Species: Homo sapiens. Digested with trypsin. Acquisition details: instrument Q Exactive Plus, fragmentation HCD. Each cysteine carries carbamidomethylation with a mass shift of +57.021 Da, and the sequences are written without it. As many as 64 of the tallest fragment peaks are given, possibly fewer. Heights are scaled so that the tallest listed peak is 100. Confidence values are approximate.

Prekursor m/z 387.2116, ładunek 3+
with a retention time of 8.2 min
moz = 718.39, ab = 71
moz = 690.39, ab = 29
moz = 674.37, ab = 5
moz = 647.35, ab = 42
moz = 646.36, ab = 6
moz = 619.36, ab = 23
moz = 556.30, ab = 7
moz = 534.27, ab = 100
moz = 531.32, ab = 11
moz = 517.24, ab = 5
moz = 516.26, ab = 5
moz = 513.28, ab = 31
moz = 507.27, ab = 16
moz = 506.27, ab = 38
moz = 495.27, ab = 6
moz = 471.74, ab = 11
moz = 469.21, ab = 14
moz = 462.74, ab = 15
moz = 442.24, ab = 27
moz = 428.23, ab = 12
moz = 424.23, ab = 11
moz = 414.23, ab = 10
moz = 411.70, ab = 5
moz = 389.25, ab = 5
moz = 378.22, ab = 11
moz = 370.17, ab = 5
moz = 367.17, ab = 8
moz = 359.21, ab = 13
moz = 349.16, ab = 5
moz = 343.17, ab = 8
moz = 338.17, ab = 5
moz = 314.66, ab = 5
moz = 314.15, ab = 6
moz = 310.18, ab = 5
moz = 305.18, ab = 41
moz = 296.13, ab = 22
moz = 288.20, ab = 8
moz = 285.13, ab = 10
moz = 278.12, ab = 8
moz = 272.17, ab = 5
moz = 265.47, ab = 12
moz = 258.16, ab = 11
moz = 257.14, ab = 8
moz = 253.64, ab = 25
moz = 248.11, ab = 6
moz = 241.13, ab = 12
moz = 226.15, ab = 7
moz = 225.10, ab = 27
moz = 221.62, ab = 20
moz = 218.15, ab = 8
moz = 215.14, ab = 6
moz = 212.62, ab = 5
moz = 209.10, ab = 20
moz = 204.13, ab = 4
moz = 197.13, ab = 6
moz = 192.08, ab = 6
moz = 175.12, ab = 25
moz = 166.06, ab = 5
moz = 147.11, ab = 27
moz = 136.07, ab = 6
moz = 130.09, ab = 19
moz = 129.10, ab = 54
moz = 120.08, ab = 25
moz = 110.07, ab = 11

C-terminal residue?
That is lysine (K).

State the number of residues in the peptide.
The peptide has 10 residues.

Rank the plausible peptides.
TREFLAHSAK (0.99)

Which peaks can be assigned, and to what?
534.27 b4
718.39 b6
129.10 y1-H2O
647.35 b5
305.18 y3
506.27 a4
513.28 y5
690.39 a6
442.24 y4
225.10 HS internal
147.11 y1
120.08 imm F
619.36 a5
296.13 AHS internal
209.10 AH internal
221.62 y4++
130.09 y1-NH3
507.27 b9++
462.74 b8-H2O++
359.21 a3
241.13 b2-NH3
428.23 b7++
258.16 b2
471.74 b8++
424.23 y4-H2O
110.07 imm H
278.12 AHS-H2O internal
367.17 AHSA internal
257.14 y5++
218.15 y2
495.27 y5-H2O
516.26 b4-H2O
370.17 b3-NH3
517.24 b4-NH3
212.62 y4-H2O++

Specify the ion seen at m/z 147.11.
That peak, m/z 147.11, is y1: the last residue (K), charge 1+.

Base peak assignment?
Identity of m/z 534.27: b4 - the first 4 residues (TREF), charge 1+.